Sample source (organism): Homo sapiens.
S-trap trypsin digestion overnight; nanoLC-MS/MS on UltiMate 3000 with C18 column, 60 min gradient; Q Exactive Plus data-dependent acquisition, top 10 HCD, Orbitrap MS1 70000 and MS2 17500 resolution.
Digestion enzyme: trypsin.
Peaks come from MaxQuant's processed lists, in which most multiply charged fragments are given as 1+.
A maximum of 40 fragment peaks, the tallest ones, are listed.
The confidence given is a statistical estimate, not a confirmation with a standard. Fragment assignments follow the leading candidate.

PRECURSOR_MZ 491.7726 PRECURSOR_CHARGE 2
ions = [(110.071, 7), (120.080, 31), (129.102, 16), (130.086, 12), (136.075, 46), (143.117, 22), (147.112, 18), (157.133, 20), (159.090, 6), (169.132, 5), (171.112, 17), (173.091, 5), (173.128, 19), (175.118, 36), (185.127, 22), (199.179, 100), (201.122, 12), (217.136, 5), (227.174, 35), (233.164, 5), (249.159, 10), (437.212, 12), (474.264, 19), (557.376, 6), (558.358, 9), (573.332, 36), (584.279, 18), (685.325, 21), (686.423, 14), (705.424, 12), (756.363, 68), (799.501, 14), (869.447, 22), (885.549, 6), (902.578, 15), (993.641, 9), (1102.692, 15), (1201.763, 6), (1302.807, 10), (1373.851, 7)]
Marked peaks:
* 175.118 = y1 +R
* 437.212 = y3 +FD
* 584.279 = y4 +F
* 685.325 = y5 +T
* 756.363 = y6 +A
* 869.447 = y7 +L
* 227.174 = b2 +LL
* 199.179 = a2
* 157.133 = internal LA-CO
* 173.091 = internal AT
* 185.127 = internal LA
* 120.080 = imm F
Assignment: LLATFFDR [very strong]
Calculated mass: 981.5284 Da; From protein: Nucleus accumbens-associated protein 2 (NACC2, Q96BF6); Position in protein: 379-386; Observed mass: 981.531 Da